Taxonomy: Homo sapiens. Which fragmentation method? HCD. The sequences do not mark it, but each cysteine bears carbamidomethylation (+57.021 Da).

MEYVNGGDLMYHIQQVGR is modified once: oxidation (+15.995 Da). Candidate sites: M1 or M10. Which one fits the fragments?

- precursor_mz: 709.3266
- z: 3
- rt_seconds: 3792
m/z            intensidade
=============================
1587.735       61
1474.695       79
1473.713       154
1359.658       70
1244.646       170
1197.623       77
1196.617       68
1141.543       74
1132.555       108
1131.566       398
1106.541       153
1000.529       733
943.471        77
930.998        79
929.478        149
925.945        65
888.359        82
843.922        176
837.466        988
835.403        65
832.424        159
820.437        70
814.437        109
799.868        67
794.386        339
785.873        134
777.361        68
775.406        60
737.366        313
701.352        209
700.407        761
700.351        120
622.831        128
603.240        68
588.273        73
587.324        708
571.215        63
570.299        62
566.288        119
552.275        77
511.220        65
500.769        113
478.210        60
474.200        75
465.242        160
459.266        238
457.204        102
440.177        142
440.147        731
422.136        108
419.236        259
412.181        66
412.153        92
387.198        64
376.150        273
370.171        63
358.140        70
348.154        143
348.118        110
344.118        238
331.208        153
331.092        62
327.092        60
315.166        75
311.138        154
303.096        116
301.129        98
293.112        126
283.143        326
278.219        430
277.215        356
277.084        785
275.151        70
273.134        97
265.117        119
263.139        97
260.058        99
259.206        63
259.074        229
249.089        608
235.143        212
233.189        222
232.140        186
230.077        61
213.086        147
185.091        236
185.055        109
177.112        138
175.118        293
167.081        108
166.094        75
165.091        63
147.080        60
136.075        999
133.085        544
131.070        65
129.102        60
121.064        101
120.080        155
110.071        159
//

Agreement with b2 at 277.084, b3 at 440.147 and y9 at 1131.566 is found for M1 but not for M10. Site assignment: M1 (M(ox)EYVNGGDLMYHIQQVGR).

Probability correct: 0.90
Assignments: 110.07 is Imm-H, 136.08 is Imm-Y, 175.12 is y1, 213.09 is b2-CH4SO, 230.08 is int GGD, 232.14 is y2, 235.14 is int YV-CO, 249.09 is a2, 259.07 is b2-H2O, 263.14 is int YV, 265.12 is int EY-CO, 273.13 is int YH-CO, 277.08 is b2, 293.11 is int EY, 301.13 is int YH, 331.21 is y3, 344.12 is int NGGD, 376.15 is b3-CH4SO, 412.15 is a3, 419.24 is y7²⁺, 422.14 is b3-H2O, 440.15 is b3, 459.27 is y4, 500.77 is y8²⁺, 566.29 is y9²⁺, 570.30 is y5-NH3, 587.32 is y5, 622.83 is y10²⁺, 700.41 is y6, 737.37 is y13²⁺, 785.87 is y14-NH3²⁺, 794.39 is y14²⁺, 820.44 is y7-NH3, 835.40 is y15-NH3²⁺, 837.47 is y7, 843.92 is y15²⁺, 1000.53 is y8, 1131.57 is y9, 1244.65 is y10, 1473.71 is y13
Probably mixed in: FYYEILNSPDR (2+, m/z 708.84): 311.14 is b2, 387.20 is y3, 474.20 is b3, 588.27 is y5, 603.24 is b4, 701.35 is y6, 814.44 is y7, 1106.54 is y9